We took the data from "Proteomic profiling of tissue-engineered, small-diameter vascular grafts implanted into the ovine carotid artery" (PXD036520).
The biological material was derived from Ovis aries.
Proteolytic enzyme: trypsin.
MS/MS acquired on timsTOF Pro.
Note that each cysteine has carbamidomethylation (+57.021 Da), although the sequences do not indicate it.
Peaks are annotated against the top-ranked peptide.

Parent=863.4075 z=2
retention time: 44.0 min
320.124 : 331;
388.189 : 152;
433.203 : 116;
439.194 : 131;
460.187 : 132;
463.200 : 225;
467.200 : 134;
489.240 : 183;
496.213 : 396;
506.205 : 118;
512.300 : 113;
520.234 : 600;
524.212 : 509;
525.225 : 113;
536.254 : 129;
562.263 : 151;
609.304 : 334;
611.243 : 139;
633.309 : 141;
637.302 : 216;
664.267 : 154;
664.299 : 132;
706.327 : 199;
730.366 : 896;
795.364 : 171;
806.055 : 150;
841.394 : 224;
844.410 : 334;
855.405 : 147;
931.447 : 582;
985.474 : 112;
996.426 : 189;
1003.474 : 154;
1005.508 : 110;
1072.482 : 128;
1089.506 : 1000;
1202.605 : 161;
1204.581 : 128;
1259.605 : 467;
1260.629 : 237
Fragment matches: 463.200 y3 +CQR; 520.234 y4 +G; 633.309 y5 +L; 730.366 y6 +P; 844.410 y7 +N; 931.447 y8 +S; 1089.506 y10 +SA; 1202.605 y11 +L; 1259.605 y12 +G; 320.124 b3 +DGF; 467.200 b4 +F; 524.212 b5 +G; 637.302 b6 +L; 795.364 b8 +SA; 996.426 b10 +SN; 1072.482 y10-17; 536.254 y10-18^2+; 506.205 b5-18; 706.327 b7-18; 439.194 a4; 609.304 a6
Sequence: DGFFGLSASNPLGCQR - 0.99
PTMs: only the fixed ones
Theoretical neutral mass: 1724.7941 Da
Mass error: +3.7 ppm
Bond coverage: 10 of 15
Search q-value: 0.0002
Residues whose order the peaks leave open: D1-F3, S7-A8, C14-R16